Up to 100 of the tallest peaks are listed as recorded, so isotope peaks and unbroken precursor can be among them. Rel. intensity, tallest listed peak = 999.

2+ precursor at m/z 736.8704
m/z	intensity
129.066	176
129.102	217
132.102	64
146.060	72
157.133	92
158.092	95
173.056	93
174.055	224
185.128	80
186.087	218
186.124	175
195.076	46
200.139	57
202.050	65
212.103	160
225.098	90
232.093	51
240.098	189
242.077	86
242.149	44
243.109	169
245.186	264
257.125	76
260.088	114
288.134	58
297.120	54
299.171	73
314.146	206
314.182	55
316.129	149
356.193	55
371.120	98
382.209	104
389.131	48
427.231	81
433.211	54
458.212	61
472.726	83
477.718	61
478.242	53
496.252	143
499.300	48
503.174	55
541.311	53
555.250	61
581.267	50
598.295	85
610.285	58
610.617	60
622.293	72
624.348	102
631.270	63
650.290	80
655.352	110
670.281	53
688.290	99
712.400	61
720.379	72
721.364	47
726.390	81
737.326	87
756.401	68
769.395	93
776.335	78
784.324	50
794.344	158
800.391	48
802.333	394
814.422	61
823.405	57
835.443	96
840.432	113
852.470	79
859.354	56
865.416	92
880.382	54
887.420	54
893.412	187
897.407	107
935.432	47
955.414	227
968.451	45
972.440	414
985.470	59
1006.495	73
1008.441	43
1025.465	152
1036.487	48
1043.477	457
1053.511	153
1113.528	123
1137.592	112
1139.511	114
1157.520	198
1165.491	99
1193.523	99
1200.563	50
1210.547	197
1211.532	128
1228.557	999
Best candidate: DGSENKGNLGANAIL
Confidence: 99%
Mods: none
Chemical formula: C60H101N19O24
Precursor mass error: -0.3 ppm
Share of listed intensity explained: 54%
Bonds covered: 13 of 14
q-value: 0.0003
Source protein: Enolase (enol-1, Q27527)
Protein positions: 98-112
Taxon: Caenorhabditis elegans
Residues whose order the peaks leave open: D1-G2
Interpreted peaks:
* 129.066 = int. GA
* 132.102 = y(1)
* 157.133 = int. AI-CO
* 158.092 = int. AN-CO
* 173.056 = b(2)
* 185.128 = int. AI
* 186.087 = int. AN
* 186.124 = int. KG
* 232.093 = a(3)
* 242.077 = b(3)-H2O
* 242.149 = int. LGA
* 243.109 = int. GAN
* 245.186 = y(2)
* 257.125 = int. ANA
* 260.088 = b(3)
* 299.171 = int. NAI
* 314.146 = int. GANA
* 356.193 = int. NLGA
* 371.120 = b(4)-H2O
* 389.131 = b(4)
* 458.212 = b(9)++
* 477.718 = b(10)-H2O++
* 503.174 = b(5)
* 631.270 = b(6)
* 670.281 = b(7)-H2O
* 688.290 = b(7)
* 784.324 = b(8)-H2O
* 802.333 = b(8)
* 897.407 = b(9)-H2O
* 955.414 = b(10)-NH3
* 972.440 = b(10)
* 1025.465 = b(11)-H2O
* 1043.477 = b(11)
* 1139.511 = b(12)-H2O
* 1157.520 = b(12)
* 1200.563 = a(13)
* 1210.547 = b(13)-H2O
* 1211.532 = b(13)-NH3
* 1228.557 = b(13)

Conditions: Organism of origin: Caenorhabditis elegans. The sample: strain: syp-4::ha(ie29); gfp::cosa-1(meIs8); genotype: HA-tagged SYP-4, GFP-tagged COSA-1; material: meiotic nuclei from germline; time: young adult (48 hours after L1); medium: peptone-enriched nematode growth medium with E. coli OP50; treatment: bait: anti-HA antibody (SYP-4::HA); extract: anti-HA immunoprecipitation, in-gel digestion. Proteins were digested with chymotrypsin.